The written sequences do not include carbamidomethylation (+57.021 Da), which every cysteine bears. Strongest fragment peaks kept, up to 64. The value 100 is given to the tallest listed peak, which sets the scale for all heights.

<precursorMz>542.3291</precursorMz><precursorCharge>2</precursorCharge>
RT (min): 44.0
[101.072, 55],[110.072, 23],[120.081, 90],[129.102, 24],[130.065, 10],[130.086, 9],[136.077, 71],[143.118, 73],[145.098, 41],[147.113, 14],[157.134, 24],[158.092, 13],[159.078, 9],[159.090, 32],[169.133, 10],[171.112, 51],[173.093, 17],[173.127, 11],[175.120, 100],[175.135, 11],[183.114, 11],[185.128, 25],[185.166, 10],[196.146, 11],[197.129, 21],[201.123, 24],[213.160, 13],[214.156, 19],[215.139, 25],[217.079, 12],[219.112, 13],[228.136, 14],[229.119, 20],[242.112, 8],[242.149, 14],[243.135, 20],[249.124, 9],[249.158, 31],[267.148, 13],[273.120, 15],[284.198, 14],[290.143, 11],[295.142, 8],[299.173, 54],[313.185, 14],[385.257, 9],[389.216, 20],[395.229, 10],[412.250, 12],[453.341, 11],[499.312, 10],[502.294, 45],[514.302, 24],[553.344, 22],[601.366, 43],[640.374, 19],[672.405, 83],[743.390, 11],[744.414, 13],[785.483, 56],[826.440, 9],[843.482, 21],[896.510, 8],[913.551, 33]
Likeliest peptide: AVQLAVLVDR, very strong
Formula: C48H86N14O14
Mass error: -1.1 ppm
Matched intensity: 45%
Bonds covered: 8 of 9
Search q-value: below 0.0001
Protein match: Bifunctional protein PyrR (pyrR, P9WHK3)
Position in protein: 143-152
Taxon: Mycobacterium tuberculosis
Precursor neutral mass: 1082.644 Da
Order not shown by the fragments: A1-V2
Peaks accounted for: y1 175.120, y6 672.405, a2 143.118, y7 785.483, imm. Q 101.072, b3 299.173, b2 171.112, y4 502.294, y5 601.366, y8 913.551, y3 389.216, y2-NH3 273.120, internal-QLA 313.185, internal-LAV 284.198, y1-NH3 158.092, b4 412.250, y2 290.143, b4-NH3 395.229, y8-NH3 896.510

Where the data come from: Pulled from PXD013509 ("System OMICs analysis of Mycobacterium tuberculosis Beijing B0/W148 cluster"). Species: Mycobacterium tuberculosis. The digesting enzyme was trypsin. The mass spectrometer was Q Exactive.